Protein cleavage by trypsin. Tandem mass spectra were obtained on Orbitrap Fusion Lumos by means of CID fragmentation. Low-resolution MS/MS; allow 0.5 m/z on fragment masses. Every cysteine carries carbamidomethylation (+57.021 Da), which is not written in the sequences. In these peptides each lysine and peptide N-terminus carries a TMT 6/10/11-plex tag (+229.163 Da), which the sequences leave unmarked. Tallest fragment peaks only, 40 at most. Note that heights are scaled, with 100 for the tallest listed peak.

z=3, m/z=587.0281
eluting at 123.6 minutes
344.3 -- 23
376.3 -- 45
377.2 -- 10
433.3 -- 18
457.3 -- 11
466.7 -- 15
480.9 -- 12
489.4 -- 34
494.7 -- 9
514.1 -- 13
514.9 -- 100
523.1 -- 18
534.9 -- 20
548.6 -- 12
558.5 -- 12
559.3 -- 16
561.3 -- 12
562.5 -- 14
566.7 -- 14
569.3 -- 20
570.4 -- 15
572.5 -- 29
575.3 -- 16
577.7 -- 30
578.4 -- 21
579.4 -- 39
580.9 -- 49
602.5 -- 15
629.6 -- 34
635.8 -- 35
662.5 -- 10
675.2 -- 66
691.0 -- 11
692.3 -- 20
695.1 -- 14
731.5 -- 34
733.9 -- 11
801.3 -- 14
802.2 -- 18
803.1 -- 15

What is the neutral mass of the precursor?
Using (m/z − 1.00728) × 3, the mass is 1758.062 Da.

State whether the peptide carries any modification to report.
The answer is no.

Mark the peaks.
{"y1": 376.3, "y2": 489.4, "y3": 602.5, "y4": 731.5, "b3": 572.5, "b4++": 344.3, "b7++": 514.9, "b8++": 579.4, "b9++": 635.8, "b6++ or a2": 457.3, "y1 isotope": 377.2}

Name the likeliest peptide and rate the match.
VRSDLLDELIK (near certain, 99%)

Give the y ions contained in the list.
y1, y2, y3 and y4.

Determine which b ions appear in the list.
b3, b4, b7, b8 and b9.

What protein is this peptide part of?
Transcriptional regulator Kaiso (ZBTB33, Q86T24), residues 93 to 103.